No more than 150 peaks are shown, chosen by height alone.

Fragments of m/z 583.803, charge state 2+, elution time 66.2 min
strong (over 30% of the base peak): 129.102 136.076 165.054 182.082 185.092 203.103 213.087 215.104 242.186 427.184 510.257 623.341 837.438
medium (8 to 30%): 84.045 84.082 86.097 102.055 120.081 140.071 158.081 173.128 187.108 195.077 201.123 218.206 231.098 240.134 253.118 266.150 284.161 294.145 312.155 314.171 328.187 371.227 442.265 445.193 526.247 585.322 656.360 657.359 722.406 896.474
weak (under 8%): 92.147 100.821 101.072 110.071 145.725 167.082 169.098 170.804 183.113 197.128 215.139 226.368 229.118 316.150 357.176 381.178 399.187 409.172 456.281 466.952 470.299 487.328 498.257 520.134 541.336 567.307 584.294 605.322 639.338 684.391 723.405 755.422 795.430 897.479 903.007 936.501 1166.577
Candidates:
1) ETVDVLKEAY | very strong
Molecular formula: C52H83N11O19; Explained intensity: 64%; Bond coverage: 7 of 9; Source protein: SUMO-interacting motif-containing protein 1 (SIMC1, Q8NDZ2); Residues: 519-528; Taxon: Homo sapiens; Neutral mass: 1165.591 Da
What each peak is:
  182.08 y1
  427.18 b4-H2O
  213.09 b2-H2O
  136.08 imm. Y
  510.26 y4
  623.34 y5
  215.10 internal VD
  203.10 a2
  837.44 y7
  242.19 internal LK
  84.08 imm. K-NH3
  187.11 internal VD-CO
  231.10 b2
  526.25 b5-H2O
  86.10 imm. L/I
  102.06 a1
  312.16 b3-H2O
  896.47 b8-H2O
  314.17 internal VDV
  442.27 internal LKEA
  253.12 y2
  722.41 y6
  173.13 internal TV-CO
  201.12 internal TV
  84.05 imm. E-H2O
  371.23 internal LKE
  445.19 b4
  328.19 internal DVL
  470.30 internal VLKE
  936.50 y8
  639.34 b6-H2O
  456.28 internal DVLK
  605.32 y5-H2O
  316.15 internal TVD
  183.11 internal TV-H2O
  723.41 y6 isotope
  897.48 b8-H2O isotope

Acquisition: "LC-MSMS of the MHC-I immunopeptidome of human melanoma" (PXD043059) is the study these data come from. Sample: Homo sapiens. Sample conditions: extract: MHC class I immunoprecipitated peptides. No enzymatic digestion preceded the measurement of these peptides. The mass spectrometer was orbitrap.